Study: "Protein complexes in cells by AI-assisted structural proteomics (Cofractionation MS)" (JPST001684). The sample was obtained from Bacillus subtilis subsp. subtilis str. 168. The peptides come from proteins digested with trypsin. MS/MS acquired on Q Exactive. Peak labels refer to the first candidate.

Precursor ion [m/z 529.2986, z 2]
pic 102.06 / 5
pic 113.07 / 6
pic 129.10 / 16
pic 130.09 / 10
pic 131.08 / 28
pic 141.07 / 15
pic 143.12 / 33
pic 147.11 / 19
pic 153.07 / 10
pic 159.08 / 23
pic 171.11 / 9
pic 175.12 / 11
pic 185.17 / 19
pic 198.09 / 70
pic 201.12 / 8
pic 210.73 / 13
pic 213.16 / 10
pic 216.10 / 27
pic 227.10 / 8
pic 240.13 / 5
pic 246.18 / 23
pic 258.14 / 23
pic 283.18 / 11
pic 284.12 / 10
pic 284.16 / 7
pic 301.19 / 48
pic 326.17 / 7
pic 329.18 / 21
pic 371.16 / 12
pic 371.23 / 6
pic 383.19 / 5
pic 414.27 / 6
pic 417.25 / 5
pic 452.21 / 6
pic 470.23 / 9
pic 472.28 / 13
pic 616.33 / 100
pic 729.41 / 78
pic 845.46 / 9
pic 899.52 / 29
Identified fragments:
147.11  y_1
246.18  y_2
472.28  y_4
616.33  y_6
729.41  y_7
899.52  y_9
159.08  b_2
216.10  b_3
329.18  b_4
129.10  y_1-H2O
130.09  y_1-NH3
141.07  b_2-H2O
198.09  b_3-H2O
131.08  a_2
301.19  a_4
143.12  internal GL-CO
171.11  internal GL
201.12  internal LS
227.10  internal PE
240.13  internal SGL-H2O
258.14  internal SGL
284.12  internal GPE
326.17  internal PEV
371.16  internal SGPE
371.23  internal SGLL
383.19  internal GPEV
102.06  imm E
Sequences that fit:
- ASGLLSGPEVK 99%
Precursor mass error: +1.1 ppm
Backbone bonds with an ion: 7 of 10
Residues the ladder does not order: A1-S2, S6-G7, P8-E9